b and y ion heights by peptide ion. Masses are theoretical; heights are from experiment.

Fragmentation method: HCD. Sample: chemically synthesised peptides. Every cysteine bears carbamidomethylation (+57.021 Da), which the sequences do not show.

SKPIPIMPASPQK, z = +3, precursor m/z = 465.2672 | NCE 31
* 147.113, 33 "y(1)"
* 216.134, 6 "b(2)"
* 230.132, 3 "y(4)^2"
* 262.166, 13 "b(5)^2"
* 275.171, 2 "y(2)"
* 313.187, 4 "b(3)"
* 314.177, 27 "y(6)^2"
* 372.224, 33 "y(3)"
* 379.697, 2 "y(7)^2"
* 426.271, 18 "b(4)"
* 436.239, 5 "y(8)^2"
* 459.256, 13 "y(4)"
* 484.765, 3 "y(9)^2"
* 523.324, 13 "b(5)"
* 530.293, 7 "y(5)"
* 624.344, 1 "b(12)^2"
* 627.346, 100 "y(6)"
* 636.408, 39 "b(6)"
* 758.387, 13 "y(7)"
* 767.448, 12 "b(7)"
* 871.471, 1 "y(8)"
* 968.523, 1 "y(9)"

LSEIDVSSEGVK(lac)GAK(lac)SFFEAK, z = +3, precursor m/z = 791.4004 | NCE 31
* 147.113, 17 "y(1)"
* 201.123, 67 "b(2)"
* 218.150, 49 "y(2)"
* 330.166, 55 "b(3)"
* 347.193, 18 "y(3)"
* 494.261, 53 "y(4)"
* 558.277, 24 "b(5)"
* 628.830, 8 "y(10)^2"
* 641.329, 26 "y(5)"
* 728.361, 58 "y(6)"
* 744.377, 2 "b(7)"
* 771.396, 14 "y(13)^2"
* 831.409, 5 "b(8)"
* 858.428, 2 "y(15)^2"
* 928.477, 28 "y(7)"
* 999.515, 23 "y(8)"
* 1017.474, 9 "b(10)"
* 1056.536, 100 "y(9)"
* 1116.542, 22 "b(11)"
* 1256.652, 34 "y(10)"
* 1412.742, 2 "y(12)"
* 1644.833, 3 "b(15)"
* 1731.865, 4 "b(16)"

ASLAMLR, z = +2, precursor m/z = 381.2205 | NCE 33
* 159.076, 6 "b(2)"
* 175.119, 100 "y(1)"
* 288.203, 10 "y(2)"
* 419.243, 12 "y(3)"
* 490.281, 28 "y(4)"
* 603.365, 6 "y(5)"
* 690.397, 5 "y(6)"

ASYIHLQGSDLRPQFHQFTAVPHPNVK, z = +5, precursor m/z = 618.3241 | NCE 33
* 147.113, 19 "y(1)"
* 159.076, 11 "b(2)"
* 229.142, 5 "y(4)^2"
* 246.181, 6 "y(2)"
* 297.672, 4 "y(5)^2"
* 322.140, 10 "b(3)"
* 346.198, 30 "y(6)^2"
* 360.224, 7 "y(3)"
* 457.277, 90 "y(4)"
* 572.283, 12 "b(5)"
* 594.336, 8 "y(5)"
* 619.338, 8 "y(11)^2"
* 660.334, 14 "b(17)^3"
* 685.367, 12 "b(6)"
* 691.389, 69 "y(6)"
* 709.357, 8 "b(18)^3"
* 743.040, 6 "b(19)^3"
* 759.063, 10 "y(20)^3"
* 783.905, 6 "b(14)^2"
* 790.457, 6 "y(7)"
* 813.425, 6 "b(7)"
* 857.439, 10 "b(15)^2"
* 861.494, 7 "y(8)"
* 885.130, 8 "y(23)^3"
* 925.968, 7 "b(16)^2"
* 962.542, 13 "y(9)"
* 1008.550, 100 "y(17)^2"
* 1072.506, 12 "b(10)"
* 1109.610, 12 "y(10)"

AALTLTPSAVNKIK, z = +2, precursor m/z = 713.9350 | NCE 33
* 143.081, 53 "b(2)"
* 147.113, 88 "y(1)"
* 256.166, 100 "b(3)"
* 260.197, 61 "y(2)"
* 357.213, 8 "b(4)"
* 470.297, 6 "b(5)"
* 601.403, 46 "y(5)"
* 1070.657, 20 "y(10)"
* 1171.704, 57 "y(11)"
* 1284.789, 6 "y(12)"